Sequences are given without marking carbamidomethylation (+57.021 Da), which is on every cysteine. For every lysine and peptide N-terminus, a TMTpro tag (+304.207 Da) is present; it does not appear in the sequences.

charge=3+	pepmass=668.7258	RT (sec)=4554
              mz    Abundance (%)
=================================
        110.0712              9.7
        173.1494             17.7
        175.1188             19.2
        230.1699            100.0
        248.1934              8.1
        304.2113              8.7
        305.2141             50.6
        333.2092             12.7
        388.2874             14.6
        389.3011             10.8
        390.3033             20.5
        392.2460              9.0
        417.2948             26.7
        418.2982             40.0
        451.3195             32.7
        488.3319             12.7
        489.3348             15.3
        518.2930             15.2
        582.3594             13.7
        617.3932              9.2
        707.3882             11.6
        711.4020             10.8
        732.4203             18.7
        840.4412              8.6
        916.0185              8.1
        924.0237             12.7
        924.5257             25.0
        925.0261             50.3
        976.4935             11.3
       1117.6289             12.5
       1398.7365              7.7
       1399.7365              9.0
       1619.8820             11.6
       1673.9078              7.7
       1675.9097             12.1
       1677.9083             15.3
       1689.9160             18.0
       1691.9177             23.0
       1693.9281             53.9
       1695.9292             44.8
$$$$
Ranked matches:
#1 LAQDKEEMK (0.99)
Modified residues: only the fixed ones
Molecular formula: C69[13C]21H153N15[15N]6O26S
Explained intensity: 27%
Backbone bonds with an ion: 8 of 8
Protein: Golgin subfamily A member 2 (GOLGA2, Q08379)
Position in protein: 871-879
Peak annotations: 305.2141 is whole tag; 390.3033 is a1; 418.2982 is b1; 451.3195 is y1; 489.3348 is b2; 582.3594 is y2; 617.3932 is b3; 711.4020 is y3; 732.4203 is b4; 840.4412 is y4

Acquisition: The biological material was derived from Homo sapiens. Peptides were produced with trypsin as the protease. The spectra come from Orbitrap Exploris 480, and fragmentation was by HCD.